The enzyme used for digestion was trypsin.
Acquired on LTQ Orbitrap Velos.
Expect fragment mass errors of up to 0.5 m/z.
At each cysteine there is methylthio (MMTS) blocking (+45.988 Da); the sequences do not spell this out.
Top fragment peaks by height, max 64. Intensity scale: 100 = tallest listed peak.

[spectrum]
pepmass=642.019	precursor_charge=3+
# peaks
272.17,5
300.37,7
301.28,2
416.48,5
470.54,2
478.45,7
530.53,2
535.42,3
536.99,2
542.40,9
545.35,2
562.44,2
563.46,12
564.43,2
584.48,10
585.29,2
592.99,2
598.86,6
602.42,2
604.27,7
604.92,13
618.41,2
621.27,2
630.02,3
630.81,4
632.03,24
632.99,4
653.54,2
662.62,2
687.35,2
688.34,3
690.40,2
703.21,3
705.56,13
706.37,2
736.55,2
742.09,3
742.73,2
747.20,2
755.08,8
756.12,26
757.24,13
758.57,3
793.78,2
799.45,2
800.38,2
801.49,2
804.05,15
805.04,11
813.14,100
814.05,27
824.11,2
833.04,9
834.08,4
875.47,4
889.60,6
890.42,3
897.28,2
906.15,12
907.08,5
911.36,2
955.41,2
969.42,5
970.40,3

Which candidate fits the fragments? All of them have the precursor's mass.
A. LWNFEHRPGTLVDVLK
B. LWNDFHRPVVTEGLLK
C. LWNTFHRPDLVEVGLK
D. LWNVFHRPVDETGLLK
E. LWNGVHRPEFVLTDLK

C (LWNTFHRPDLVEVGLK). Looking at matched b and y ions, we get 7 for A, 10 for B, 21 for C, 9 for D and 9 for E.

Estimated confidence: 0.99
Matched peaks: y14(2+) = 813.14, y13(2+) = 756.12, y11(2+) or b10-H2O(2+) = 632.03, y12(2+) = 705.56, y10(2+) = 563.46, y15(2+) = 906.15, b9(2+) = 584.48, b14(2+) = 833.04, y14(3+) = 542.40, b12(2+) = 755.08, b15(2+) = 889.60, a2 = 272.17, b11(2+) = 690.40, b7 = 955.41, y5 = 545.35, b6 = 799.45